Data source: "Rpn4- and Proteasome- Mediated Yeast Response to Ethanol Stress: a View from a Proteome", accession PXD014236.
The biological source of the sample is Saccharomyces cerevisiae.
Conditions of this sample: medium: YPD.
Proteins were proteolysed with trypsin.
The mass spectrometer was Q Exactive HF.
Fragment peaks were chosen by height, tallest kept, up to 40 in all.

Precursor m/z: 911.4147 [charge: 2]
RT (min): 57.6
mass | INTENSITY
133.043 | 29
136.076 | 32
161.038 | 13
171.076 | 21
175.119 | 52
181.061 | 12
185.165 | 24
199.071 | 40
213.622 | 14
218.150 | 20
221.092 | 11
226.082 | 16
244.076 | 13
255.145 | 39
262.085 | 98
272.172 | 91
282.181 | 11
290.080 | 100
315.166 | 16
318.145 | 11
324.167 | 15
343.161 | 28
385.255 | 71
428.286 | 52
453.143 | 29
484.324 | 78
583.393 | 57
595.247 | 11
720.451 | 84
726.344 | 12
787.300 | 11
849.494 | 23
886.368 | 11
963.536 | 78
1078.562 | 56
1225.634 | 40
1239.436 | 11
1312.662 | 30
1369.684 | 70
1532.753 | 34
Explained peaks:
133.043 → a1
136.076 → immonium Y
175.119 → y1
221.092 → int. YG
255.145 → y2-NH3
262.085 → a2
272.172 → y2
290.080 → b2
385.255 → y3
453.143 → b3
484.324 → y4
583.393 → y5
720.451 → y6
849.494 → y7
963.536 → y8
1078.562 → y9
1225.634 → y10
1239.436 → b10
1312.662 → y11
1369.684 → y12
1532.753 → y13
Proposed sequence: C(+57.02)EYGSFDNEHVVLPR, high, 99%
Mods: carbamidomethylation on C1; Monoisotopic mass: 1820.8152 Da; Error: -0.2 ppm; Matched intensity: 76%; Cleavages seen: 13 of 14; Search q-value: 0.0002; Protein: Hexokinase-2 (HXK2, P04807); Position in protein: 268-282